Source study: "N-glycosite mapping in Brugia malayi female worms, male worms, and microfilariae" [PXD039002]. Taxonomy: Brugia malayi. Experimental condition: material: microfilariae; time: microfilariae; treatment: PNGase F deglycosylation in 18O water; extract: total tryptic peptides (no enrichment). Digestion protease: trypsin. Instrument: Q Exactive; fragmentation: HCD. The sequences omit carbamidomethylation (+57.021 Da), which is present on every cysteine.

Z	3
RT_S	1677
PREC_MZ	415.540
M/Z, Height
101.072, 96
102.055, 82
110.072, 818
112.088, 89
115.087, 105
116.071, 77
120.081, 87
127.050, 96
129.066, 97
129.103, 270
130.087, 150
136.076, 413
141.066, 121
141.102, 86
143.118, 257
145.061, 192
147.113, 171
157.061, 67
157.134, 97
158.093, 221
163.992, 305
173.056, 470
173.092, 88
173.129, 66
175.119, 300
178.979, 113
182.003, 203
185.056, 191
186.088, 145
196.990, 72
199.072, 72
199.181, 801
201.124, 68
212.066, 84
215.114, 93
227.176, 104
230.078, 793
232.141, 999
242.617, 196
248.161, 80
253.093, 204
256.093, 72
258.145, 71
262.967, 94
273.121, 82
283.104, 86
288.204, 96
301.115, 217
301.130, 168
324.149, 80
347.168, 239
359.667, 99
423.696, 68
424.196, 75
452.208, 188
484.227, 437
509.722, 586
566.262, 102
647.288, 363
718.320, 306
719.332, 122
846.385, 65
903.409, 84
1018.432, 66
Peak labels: 175.119 [y1 +R], 232.141 [y2 +G], 347.168 [y3 +D], 484.227 [y4 +H], 242.617 [y4^2+], 647.288 [y5 +Y], 324.149 [y5^2+], 359.667 [y6^2+ +A], 846.385 [y8 +GA], 423.696 [y8^2+], 903.409 [y9 +G], 452.208 [y9^2+], 1018.432 [y10 +D], 509.722 [y10^2+], 566.262 [y11^2+ +I], 227.176 [b2 +II], 158.093 [y1-NH3], 215.114 [y2-NH3], 199.181 [a2], 101.072 [int(GA-CO)], 129.066 [int(GA)], 145.061 [int(DG-CO)], 173.056 [int(DG)], 186.088 [int(GGA)], 230.078 [int(DGG)], 253.093 [int(HD)], 301.115 [int(DGGA)], 301.130 [int(YH)], 110.072 [imm(H)], 112.088 [imm(R-NH3)], 136.076 [imm(Y)]
Peptide: IIDGGAAYHDGR
Chance of being right: 99%
Could also be: none close
Theoretical neutral mass: 1243.5945 Da | Explained intensity: 69% | Backbone bonds with an ion: 10 of 11 | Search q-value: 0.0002 | Source protein: BMA-DLG-1 (Bma-dlg-1, A0A0I9N4K6) | Species: Brugia malayi | Order not fixed by the main ion series: G5-A6